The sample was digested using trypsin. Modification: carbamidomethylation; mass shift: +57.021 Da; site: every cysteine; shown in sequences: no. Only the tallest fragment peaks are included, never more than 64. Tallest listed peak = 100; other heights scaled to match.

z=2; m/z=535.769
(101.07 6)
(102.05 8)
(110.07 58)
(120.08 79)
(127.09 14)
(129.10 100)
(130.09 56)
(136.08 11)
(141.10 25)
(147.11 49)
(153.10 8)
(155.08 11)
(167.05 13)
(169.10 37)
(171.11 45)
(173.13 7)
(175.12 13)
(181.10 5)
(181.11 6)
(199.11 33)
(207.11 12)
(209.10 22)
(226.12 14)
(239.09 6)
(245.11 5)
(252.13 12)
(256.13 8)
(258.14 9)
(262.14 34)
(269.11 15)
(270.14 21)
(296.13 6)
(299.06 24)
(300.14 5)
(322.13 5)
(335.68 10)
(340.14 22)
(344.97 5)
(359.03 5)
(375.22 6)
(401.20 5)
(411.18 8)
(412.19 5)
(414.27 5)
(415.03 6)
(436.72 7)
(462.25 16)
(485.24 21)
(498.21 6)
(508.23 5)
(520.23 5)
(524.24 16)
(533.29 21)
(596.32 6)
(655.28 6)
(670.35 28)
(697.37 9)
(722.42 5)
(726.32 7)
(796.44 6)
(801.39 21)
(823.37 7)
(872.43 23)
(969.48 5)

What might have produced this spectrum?
TPAMHASLDK, confident, 99%

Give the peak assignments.
110.07 -> imm. H, 129.10 -> y1-H2O, 130.09 -> y1-NH3, 141.10 -> int. PA-CO, 147.11 -> y1, 169.10 -> int. PA, 171.11 -> a2, 181.10 -> b2-H2O, 181.11 -> int. HA-CO, 199.11 -> b2, 209.10 -> int. HA, 245.11 -> y2-NH3, 252.13 -> b3-H2O, 258.14 -> y5-H2O^2+, 262.14 -> y2, 269.11 -> int. MH, 270.14 -> b3, 296.13 -> b6-H2O^2+, 300.14 -> int. PAM, 335.68 -> y6^2+, 340.14 -> int. AMH, 375.22 -> y3, 401.20 -> y7^2+, 411.18 -> int. AMHA, 436.72 -> y8^2+, 462.25 -> y4, 485.24 -> y9^2+, 508.23 -> int. PAMHA, 520.23 -> b5-H2O, 533.29 -> y5, 670.35 -> y6, 801.39 -> y7, 872.43 -> y8, 969.48 -> y9

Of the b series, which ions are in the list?
b2 and b3.

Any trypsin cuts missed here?
Zero missed sites.

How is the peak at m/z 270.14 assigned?
Ion b3 is the peak at m/z 270.14: the first 3 residues (TPA), charge 1+.